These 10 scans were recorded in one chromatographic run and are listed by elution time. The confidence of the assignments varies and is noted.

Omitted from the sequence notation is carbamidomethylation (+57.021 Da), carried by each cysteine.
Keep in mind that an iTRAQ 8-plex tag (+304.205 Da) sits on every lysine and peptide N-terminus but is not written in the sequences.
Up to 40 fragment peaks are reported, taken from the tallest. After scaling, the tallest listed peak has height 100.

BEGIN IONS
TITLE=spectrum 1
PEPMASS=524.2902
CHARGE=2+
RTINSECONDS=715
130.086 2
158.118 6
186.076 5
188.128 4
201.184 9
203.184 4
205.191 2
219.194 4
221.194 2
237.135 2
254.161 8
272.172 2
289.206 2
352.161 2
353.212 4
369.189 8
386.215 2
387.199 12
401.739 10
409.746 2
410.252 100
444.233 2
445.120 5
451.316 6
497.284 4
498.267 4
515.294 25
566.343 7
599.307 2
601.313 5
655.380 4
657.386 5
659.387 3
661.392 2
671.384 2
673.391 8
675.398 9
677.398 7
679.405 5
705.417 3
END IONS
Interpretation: not identified
Measured neutral mass: 1046.566 Da

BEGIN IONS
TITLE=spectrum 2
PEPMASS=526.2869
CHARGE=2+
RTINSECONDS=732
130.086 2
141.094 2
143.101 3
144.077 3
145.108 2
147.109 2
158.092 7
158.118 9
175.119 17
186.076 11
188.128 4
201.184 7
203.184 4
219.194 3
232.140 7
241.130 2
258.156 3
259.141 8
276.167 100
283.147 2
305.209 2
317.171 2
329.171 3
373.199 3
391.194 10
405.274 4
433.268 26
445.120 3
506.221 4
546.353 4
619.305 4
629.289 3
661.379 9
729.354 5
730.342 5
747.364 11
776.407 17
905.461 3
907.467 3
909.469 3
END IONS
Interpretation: GADLDTR (confidence 65%); alternatively GALDDTR (confidence 10%)
Measured neutral mass: 1050.559 Da
Fragment ions, assuming the first: y1-NH3 at 158.092, y1 at 175.119, y2-H2O at 258.156, y2-NH3 at 259.141, y2 at 276.167, tag ion at 305.209, y3 at 391.194, a2 at 405.274, b2 at 433.268, y5 at 619.305, b4 at 661.379, b5 at 776.407

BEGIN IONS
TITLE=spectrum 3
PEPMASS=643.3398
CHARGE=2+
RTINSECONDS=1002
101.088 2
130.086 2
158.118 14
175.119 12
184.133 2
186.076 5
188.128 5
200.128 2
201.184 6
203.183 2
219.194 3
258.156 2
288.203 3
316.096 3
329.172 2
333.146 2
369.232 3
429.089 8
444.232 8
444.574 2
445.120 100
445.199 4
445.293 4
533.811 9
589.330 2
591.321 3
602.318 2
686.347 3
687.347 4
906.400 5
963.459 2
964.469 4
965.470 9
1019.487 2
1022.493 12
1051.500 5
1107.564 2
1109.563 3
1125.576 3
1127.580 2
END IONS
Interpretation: no reliable match
Measured neutral mass: 1284.665 Da

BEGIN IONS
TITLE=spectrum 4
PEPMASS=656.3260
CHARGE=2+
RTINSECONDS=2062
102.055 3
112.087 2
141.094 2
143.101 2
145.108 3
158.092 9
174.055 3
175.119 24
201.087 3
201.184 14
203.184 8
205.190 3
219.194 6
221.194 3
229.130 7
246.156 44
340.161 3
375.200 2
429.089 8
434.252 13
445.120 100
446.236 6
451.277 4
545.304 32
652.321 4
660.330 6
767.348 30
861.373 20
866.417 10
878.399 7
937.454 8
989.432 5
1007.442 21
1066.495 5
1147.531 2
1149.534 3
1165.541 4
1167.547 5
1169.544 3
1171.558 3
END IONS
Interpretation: ELDM[+15.9949]GAAER (confidence 65%); alternatively ECACAGLAR (confidence 5%); alternatively ELDM[+15.9949]GAEAR (confidence 5%)
Measured neutral mass: 1310.637 Da
Fragment ions, assuming the first: E immonium at 102.055, R-NH3 immonium at 112.087, y1-NH3 at 158.092, y1 at 175.119, y3 at 375.200, b1 at 434.252, y4 at 446.236, y8-NH3 at 861.373, b5 at 866.417, y8 at 878.399, b6 at 937.454

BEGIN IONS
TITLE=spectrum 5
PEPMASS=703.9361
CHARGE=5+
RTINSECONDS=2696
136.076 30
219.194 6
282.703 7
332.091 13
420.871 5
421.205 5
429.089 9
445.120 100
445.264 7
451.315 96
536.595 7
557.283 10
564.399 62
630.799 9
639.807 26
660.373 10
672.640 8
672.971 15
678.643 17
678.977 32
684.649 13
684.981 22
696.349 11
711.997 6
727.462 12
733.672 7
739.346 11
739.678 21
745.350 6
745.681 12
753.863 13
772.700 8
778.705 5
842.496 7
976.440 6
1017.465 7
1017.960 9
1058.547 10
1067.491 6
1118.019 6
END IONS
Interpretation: unidentified
Measured neutral mass: 3514.644 Da

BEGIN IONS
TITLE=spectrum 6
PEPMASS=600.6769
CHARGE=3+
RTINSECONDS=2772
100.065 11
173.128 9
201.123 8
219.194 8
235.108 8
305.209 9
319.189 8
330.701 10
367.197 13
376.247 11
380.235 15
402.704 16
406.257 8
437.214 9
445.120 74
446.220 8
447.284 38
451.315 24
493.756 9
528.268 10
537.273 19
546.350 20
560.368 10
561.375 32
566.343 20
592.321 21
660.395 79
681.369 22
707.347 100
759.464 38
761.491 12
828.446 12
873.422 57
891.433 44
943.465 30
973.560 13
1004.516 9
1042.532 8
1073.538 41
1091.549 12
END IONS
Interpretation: no reliable match
Measured neutral mass: 1799.009 Da

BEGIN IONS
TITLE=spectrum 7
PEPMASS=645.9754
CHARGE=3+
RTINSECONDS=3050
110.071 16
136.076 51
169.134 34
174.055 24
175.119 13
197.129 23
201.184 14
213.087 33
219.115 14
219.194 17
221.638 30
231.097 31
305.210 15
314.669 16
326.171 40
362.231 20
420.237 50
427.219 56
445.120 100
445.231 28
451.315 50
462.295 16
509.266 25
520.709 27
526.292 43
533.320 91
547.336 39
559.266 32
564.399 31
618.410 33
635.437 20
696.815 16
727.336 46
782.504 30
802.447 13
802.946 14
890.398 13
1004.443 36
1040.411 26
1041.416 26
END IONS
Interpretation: no confident match
Measured neutral mass: 1934.904 Da

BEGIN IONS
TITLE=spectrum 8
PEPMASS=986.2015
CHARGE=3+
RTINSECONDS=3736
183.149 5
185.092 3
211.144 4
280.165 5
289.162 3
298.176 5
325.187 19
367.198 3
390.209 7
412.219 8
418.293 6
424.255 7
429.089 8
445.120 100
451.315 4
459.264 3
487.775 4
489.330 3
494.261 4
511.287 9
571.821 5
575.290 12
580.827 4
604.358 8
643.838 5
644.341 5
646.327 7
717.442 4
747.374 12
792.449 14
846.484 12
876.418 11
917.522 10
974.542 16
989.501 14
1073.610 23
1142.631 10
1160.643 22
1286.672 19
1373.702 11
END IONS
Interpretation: LADLEAGVSPLNVSPSILETAGQTGGR (confidence 99%)
Mods: only the fixed ones; Theoretical neutral mass: 2955.5820 Da; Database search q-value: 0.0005; Protein: Rab11 family-interacting protein 1 (Rab11fip1, A0A0G2JYK2); Measured neutral mass: 2955.583 Da
Fragment ions: internal PL-CO at 183.149, internal SP at 185.092, internal PL at 211.144, internal SPL-H2O at 280.165, y3 at 289.162, internal SPL at 298.176, internal PLN at 325.187, y4 at 390.209, internal SPLN at 412.219, b1 at 418.293, internal PLNV at 424.255, b2 at 489.330, internal PLNVS at 511.287, y6 at 575.290, b3 at 604.358, y13 2+ at 643.838, y13 2+ M+1 at 644.341, y7 at 646.327, b4 at 717.442, y8 at 747.374, b5 at 846.484, y9 at 876.418, b6 at 917.522, b7 at 974.542, y10 at 989.501, b8 at 1073.610, b9-H2O at 1142.631, b9 at 1160.643, y13 at 1286.672, y14 at 1373.702

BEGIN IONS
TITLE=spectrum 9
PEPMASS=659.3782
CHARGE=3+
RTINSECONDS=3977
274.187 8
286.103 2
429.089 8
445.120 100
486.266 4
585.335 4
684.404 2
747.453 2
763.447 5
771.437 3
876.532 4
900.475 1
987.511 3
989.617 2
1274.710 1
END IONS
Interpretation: no confident match
Measured neutral mass: 1975.113 Da

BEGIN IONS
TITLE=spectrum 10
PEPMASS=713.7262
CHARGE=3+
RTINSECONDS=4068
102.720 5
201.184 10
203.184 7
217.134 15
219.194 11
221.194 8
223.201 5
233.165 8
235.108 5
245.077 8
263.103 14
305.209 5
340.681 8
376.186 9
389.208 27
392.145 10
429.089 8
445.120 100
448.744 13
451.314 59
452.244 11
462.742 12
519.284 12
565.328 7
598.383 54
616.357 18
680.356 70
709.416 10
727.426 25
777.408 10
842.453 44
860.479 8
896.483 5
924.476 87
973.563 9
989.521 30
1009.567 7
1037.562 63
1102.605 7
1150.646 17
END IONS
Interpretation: M[+15.9949]LDPFLLFDEFK (confidence 99%)
Mods: oxidation on M1; Theoretical neutral mass: 2138.1583 Da; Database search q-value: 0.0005; Measured neutral mass: 2138.157 Da
Fragment ions: internal FD-CO at 235.108, internal DE at 245.077, internal FD at 263.103, tag ion at 305.209, internal LFD at 376.186, internal FDE at 392.145, y1 at 451.314, b1 at 452.244, b2 at 565.328, y2 at 598.383, b3-CH4SO at 616.357, b3 at 680.356, y3-H2O at 709.416, y3 at 727.426, b4 at 777.408, y4 at 842.453, b5-CH4SO at 860.479, a5 at 896.483, b5 at 924.476, b6-CH4SO at 973.563, y5 at 989.521, a6 at 1009.567, b6 at 1037.562, y6 at 1102.605, b7 at 1150.646

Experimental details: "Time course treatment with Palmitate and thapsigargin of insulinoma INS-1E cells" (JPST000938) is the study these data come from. The material is from Rattus rattus. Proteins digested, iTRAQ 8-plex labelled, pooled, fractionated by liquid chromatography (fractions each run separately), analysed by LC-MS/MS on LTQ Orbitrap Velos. Experimental condition: material: INS-1E insulinoma cells; strain: INS-1E. Peptides were produced with trypsin as the protease. The spectra come from LTQ Orbitrap Velos, and fragmentation was by HCD.